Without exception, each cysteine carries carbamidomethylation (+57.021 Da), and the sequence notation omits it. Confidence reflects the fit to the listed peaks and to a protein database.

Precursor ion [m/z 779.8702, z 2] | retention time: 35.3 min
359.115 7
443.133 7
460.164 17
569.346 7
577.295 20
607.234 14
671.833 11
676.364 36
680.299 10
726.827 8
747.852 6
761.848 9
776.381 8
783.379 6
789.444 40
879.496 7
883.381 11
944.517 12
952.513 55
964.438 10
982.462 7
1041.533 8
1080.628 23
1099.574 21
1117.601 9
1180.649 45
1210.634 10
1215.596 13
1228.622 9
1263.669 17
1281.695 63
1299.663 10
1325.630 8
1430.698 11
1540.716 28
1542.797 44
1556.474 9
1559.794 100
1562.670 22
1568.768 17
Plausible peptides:
  TDQDFYIVDAPFK, 0.99
Chemical formula: C73H103N15O23; Theoretical neutral mass: 1557.7351 Da; Precursor error: -5.9 ppm; Explained intensity: 34%; Cleavages seen: 6 of 12; Organism: Periconia digitata; Measured neutral mass: 1557.726 Da; Order not shown by the fragments: T1-D2, Q3-D4, D9-K13
Fragment assignments:
359.115 7 "DQD internal"
443.133 7 "b(4)-NH3+"
460.164 17 "b(4)+"
569.346 7 "n/a"
577.295 20 "y(5)+"
607.234 14 "b(5)+"
671.833 11 "y(11)++"
676.364 36 "y(6)+"
680.299 10 "n/a"
726.827 8 "n/a"
747.852 6 "n/a"
761.848 9 "n/a"
776.381 8 "n/a"
783.379 6 "n/a"
789.444 40 "y(7)+"
879.496 7 "n/a"
883.381 11 "b(7)+"
944.517 12 "n/a"
952.513 55 "y(8)+"
964.438 10 "b(8)-H2O+"
982.462 7 "b(8)+"
1041.533 8 "n/a"
1080.628 23 "n/a"
1099.574 21 "y(9)+"
1117.601 9 "n/a"
1180.649 45 "n/a"
1210.634 10 "n/a"
1215.596 13 "n/a"
1228.622 9 "n/a"
1263.669 17 "n/a"
1281.695 63 "n/a"
1299.663 10 "n/a"
1325.630 8 "y(11)-NH3+"
1430.698 11 "n/a"
1540.716 28 "n/a"
1542.797 44 "n/a"
1556.474 9 "n/a"
1559.794 100 "n/a"
1562.670 22 "n/a"
1568.768 17 "n/a"

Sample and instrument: The sample derives from Periconia digitata. Recorded for this sample: strain: Y3 (CNCM I-4278); material: mycelium. Proteolysis: trypsin. The mass spectrometer used for acquisition was timsTOF Pro.